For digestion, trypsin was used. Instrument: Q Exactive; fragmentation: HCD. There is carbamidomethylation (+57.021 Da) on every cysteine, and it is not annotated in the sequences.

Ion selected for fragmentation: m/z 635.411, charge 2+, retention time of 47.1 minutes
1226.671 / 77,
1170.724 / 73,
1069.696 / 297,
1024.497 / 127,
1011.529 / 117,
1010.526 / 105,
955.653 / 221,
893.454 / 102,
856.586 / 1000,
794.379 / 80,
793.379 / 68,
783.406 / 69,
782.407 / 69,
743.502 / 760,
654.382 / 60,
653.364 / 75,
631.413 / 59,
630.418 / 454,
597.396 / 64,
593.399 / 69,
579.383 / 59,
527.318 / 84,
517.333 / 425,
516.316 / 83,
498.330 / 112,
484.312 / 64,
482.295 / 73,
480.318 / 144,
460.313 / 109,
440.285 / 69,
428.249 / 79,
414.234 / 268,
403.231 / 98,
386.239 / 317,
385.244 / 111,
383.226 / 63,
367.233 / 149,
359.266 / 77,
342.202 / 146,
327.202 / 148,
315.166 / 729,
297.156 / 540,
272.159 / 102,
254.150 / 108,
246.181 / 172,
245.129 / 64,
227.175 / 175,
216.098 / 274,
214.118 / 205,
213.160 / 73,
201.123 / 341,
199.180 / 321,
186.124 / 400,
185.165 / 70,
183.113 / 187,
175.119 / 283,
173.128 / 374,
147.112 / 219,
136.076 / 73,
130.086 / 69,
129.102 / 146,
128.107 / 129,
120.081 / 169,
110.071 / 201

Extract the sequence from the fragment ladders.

Charge 2+ and m/z 635.411 put the neutral mass of the precursor at 1268.807 Da.

y ions in order from the C-terminus, measured from water plus a proton (19.018):
y1 147.112: +128.094 = K
y2 246.181: +99.069 = V
y3 359.266: +113.085 = L/I
y4 460.313: +101.047 = T
y5 517.333: +57.020 = G
y6 630.418: +113.085 = L/I
y7 743.502: +113.084 = L/I
y8 856.586: +113.084 = L/I
y9 955.653: +99.067 = V
y10 1069.696: +114.043 = N
Step from the final y ion to the whole peptide (MH+): 200.12 = a gap consistent with L/I + S, or T + V

The b series goes from the N-terminus, and its starting value is a proton (1.007):
b2 201.123: +200.116 = a gap consistent with L/I + S, or T + V
b3 315.166: +114.043 = N
b4 414.234: +99.068 = V
b5 527.318: +113.084 = L/I

Sequence with mass gaps: [gap 200.116]NVLLLGTLVK. I and L are not distinguished.

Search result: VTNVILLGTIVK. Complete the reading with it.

200.116 Da is VT, whose residues add up to 200.116.
The whole peptide comes to 1268.807 Da, against 1268.807 measured.

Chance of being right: 99%
Peak identities: y8 (856.586) | y7 (743.502) | b3 (315.166) | b3-H2O (297.156) | y6 (630.418) | y5 (517.333) | int NV-CO (186.124) | a2 (173.128) | b2 (201.123) | int IL-CO (199.180) | a4 (386.239) | y10 (1069.696) | int TN (216.098) | b4 (414.234) | y9 (955.653) | y1 (147.112) | int NV (214.118) | b2-H2O (183.113) | int IL (227.175) | y2 (246.181) | int NVI (327.202) | y1-H2O (129.102) | int LLGT (385.244) | y4 (460.313) | int LGT-H2O (254.150) | int LGT (272.159) | b5 (527.318) | int TNVI (428.249) | y3 (359.266) | int VI (213.160) | int VI-CO (185.165) | y1-NH3 (130.086) | int NVIL (440.285)